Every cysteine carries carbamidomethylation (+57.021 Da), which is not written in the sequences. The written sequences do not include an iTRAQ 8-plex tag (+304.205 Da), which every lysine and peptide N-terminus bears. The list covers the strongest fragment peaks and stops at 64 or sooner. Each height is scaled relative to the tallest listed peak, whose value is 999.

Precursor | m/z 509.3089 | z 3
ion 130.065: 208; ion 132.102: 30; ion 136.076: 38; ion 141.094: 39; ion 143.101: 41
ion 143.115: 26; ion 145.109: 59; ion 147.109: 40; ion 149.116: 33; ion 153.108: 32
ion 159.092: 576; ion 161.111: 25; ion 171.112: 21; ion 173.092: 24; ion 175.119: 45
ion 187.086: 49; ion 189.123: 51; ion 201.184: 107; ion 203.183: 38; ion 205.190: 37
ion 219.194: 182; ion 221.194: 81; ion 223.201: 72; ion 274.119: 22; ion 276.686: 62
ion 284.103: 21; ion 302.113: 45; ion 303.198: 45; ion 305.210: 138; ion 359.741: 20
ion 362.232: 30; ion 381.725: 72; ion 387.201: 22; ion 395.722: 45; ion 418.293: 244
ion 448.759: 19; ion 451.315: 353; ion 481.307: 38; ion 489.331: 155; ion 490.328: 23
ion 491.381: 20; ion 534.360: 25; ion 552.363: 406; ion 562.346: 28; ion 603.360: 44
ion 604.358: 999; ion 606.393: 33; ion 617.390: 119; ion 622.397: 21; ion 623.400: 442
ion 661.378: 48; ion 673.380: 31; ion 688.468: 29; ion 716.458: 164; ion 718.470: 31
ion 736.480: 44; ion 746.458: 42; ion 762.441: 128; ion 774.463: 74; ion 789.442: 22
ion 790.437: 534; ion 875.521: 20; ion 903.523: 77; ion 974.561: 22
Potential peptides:
1. LADWLATK [99%]
Modified residues: only the fixed ones; Elemental formula: C57[13C]14H116N16[15N]2O18; Precursor mass error: -5.0 ppm; Backbone bonds with an ion: 7 of 7; Source protein: Uncharacterized protein (PHATRDRAFT_47134, B7G2L2); Location: 517-524
Peak assignments: 451.315 is y1 | 552.363 is y2 | 276.686 is y2²⁺ | 623.400 is y3 | 736.480 is y4 | 418.293 is b1 | 489.331 is b2 | 604.358 is b3 | 790.437 is b4 | 903.523 is b5 | 974.561 is b6 | 534.360 is y2-H2O | 303.198 is y3-H2O²⁺ | 718.470 is y4-H2O | 359.741 is y4-H2O²⁺ | 762.441 is a4 | 875.521 is a5 | 173.092 is internal AT | 274.119 is internal DW-CO | 302.113 is internal DW | 159.092 is immonium W | 305.210 is cleaved tag

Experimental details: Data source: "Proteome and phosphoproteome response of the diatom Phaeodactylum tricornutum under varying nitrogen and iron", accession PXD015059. Organism: Phaeodactylum tricornutum. The sample: material: cells. Digestion: trypsin. Run on LTQ Orbitrap Velos.